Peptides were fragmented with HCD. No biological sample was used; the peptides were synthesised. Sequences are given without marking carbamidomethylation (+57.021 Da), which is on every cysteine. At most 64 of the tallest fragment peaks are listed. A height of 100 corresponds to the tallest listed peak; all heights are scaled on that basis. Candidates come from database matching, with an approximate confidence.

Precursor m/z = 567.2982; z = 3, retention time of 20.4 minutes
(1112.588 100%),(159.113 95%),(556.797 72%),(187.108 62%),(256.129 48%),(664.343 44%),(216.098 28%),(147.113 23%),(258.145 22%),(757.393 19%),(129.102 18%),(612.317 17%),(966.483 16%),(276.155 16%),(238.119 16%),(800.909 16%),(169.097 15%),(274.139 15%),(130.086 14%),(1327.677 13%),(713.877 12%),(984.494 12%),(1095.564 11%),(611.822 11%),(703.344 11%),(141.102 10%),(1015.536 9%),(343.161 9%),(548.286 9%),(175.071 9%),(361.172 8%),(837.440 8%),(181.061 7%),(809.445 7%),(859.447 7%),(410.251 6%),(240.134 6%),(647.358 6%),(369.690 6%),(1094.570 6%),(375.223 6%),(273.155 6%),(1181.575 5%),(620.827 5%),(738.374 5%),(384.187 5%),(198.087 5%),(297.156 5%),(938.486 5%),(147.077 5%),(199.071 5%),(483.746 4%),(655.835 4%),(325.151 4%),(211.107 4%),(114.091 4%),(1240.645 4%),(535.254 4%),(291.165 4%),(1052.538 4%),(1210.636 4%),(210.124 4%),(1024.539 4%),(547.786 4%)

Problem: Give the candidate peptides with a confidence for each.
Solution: VSSVSQPGVRPACVEK (prob. 0.99)

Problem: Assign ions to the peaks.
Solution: 129.10: y(1)-H2O, 130.09: y(1)-NH3, 147.08: internal SS-CO, 147.11: y(1), 159.11: a(2), 169.10: b(2)-H2O, 175.07: internal SS, 187.11: b(2), 198.09: internal SQ-H2O, 216.10: internal SQ, 256.13: b(3)-H2O, 258.15: y(2)-H2O, 274.14: b(3), 276.16: y(2), 361.17: internal SSVS, 375.22: y(3), 410.25: internal PGVR, 535.25: y(4), 547.79: y(10)-H2O 2+, 548.29: y(10)-NH3 2+, 556.80: y(10) 2+, 611.82: y(11)-H2O 2+, 612.32: y(11)-NH3 2+, 620.83: y(11) 2+, 655.84: y(12)-NH3 2+, 664.34: y(12) 2+, 703.34: y(6), 713.88: y(13) 2+, 757.39: y(14) 2+, 800.91: y(15) 2+, 859.45: y(7), 1015.54: y(9), 1094.57: y(10)-H2O, 1095.56: y(10)-NH3, 1112.59: y(10), 1240.65: y(11), 1327.68: y(12)

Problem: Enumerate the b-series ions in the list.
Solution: b2 and b3.